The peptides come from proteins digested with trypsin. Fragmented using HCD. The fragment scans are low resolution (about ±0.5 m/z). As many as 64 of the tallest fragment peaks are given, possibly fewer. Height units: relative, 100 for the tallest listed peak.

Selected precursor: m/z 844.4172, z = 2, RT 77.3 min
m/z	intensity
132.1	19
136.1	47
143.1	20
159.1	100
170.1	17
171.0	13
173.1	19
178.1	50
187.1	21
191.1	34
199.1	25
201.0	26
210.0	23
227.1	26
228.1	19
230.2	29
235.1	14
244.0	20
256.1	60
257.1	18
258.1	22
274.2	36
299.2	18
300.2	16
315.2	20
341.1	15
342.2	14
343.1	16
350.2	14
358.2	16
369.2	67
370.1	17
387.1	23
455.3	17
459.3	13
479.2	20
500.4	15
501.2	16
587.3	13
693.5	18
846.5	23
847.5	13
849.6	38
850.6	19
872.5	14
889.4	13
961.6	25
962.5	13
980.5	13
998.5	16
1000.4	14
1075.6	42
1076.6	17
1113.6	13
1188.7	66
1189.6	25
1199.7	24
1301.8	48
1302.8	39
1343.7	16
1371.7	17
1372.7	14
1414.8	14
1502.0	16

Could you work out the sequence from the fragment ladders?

Taking the precursor at m/z 844.4172 with its charge of 2+, we get a neutral mass of 1686.820 Da.

The y series goes from the C-terminus, and its starting value is water plus a proton (19.018):
y1 132.1: +113.1 = L/I
y ion 846.5: +714.4 = an unresolved gap
y ion 961.6: +115.1 = D
y ion 1075.6: +114.0 = N
y ion 1188.7: +113.1 = L/I
y ion 1301.8: +113.1 = L/I
y ion 1414.8: +113.0 = L/I
y ion 1502.0: +87.2 = S
Interval from the last y ion to the full peptide (MH+): 185.8 = W

Starting from a proton (1.007), the b series reads from the N-terminus:
b2 274.2: +273.2 = a gap consistent with C(+57.02) + L/I, or S + W
b4 500.4: +226.2 = a gap consistent with E + P, or L/I + L/I
b ion 1113.6: +613.2 = an unresolved gap
b ion 1371.7: +258.1 = a gap consistent with E + E
Last b -> MH+ - H2O (whole peptide): 298.1 = an unresolved gap

The complement of y 846.5 lies 271.3 from b 1113.6: a gap consistent with D + R
The complement of y 132.1 lies 185.0 from b 1371.7: a gap consistent with A + N, or G + K/Q

From these steps alone: WSLLLND[271.3 Da][258.1 Da][185.0 Da]L. Mass does not tell L from I, so L stands for either.

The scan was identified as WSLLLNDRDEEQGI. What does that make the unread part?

271.3 = RD (calculated 271.128)
258.1 = EE (calculated 258.085)
185.0 = QG (calculated 185.080)
The whole peptide comes to 1686.821 Da, against 1686.820 measured.

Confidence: near certain
Matched peaks:
* 132.1 = y1
* 256.1 = b2-H2O
* 274.2 = b2
* 299.2 = y3-H2O
* 369.2 = b3-H2O
* 370.1 = b3-H2O isotope
* 500.4 = b4
* 846.5 = y7
* 847.5 = y7 isotope
* 961.6 = y8
* 962.5 = y8 isotope
* 1075.6 = y9
* 1076.6 = y9 isotope
* 1113.6 = b9
* 1188.7 = y10
* 1189.6 = y10 isotope
* 1301.8 = y11
* 1302.8 = y11 isotope
* 1343.7 = a11
* 1371.7 = b11
* 1372.7 = b11 isotope
* 1414.8 = y12
* 1502.0 = y13